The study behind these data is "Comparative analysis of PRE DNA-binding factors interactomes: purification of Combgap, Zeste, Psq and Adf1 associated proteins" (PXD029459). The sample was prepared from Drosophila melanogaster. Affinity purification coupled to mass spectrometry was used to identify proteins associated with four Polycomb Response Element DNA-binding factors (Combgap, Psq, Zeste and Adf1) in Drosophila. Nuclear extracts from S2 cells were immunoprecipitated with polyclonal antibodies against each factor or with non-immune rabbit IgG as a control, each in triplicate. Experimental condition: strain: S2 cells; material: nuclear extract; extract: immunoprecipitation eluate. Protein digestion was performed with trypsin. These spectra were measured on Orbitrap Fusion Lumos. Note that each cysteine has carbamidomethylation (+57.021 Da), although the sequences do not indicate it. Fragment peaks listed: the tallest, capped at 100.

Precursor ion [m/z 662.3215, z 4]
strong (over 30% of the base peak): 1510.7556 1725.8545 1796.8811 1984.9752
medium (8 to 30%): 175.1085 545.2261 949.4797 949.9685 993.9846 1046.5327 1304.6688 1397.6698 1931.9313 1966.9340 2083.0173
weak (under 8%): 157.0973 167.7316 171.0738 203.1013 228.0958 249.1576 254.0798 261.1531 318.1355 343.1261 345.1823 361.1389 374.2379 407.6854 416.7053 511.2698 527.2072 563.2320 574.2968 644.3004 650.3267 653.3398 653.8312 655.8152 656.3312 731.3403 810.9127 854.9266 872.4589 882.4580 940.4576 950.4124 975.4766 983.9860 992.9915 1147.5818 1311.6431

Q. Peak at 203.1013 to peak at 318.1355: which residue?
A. They sit 115.0342 apart, and that matches aspartate (D) (residue mass 115.0269).

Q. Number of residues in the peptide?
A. Peptide length = 24 residues.

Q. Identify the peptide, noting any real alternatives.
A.
* TTDSSAVSTASQLSYHQLEEHINK - 0.99

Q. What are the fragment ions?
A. 175.1085: a2, 203.1013: b2, 261.1531: y2, 318.1355: b3, 374.2379: y3, 545.2261: b6-H2O, 563.2320: b6, 574.2968: y9++, 644.3004: b7-H2O, 655.8152: y10++, 810.9127: y13-H2O++, 854.9266: y14-NH3++, 882.4580: y7, 940.4576: y16-H2O++, 949.4797: y16++, 983.9860: y17-H2O++, 992.9915: y17++, 1147.5818: y9, 1397.6698: y11, 1510.7556: y12, 1725.8545: y14, 1796.8811: y15, 1966.9340: y17-H2O, 1984.9752: y17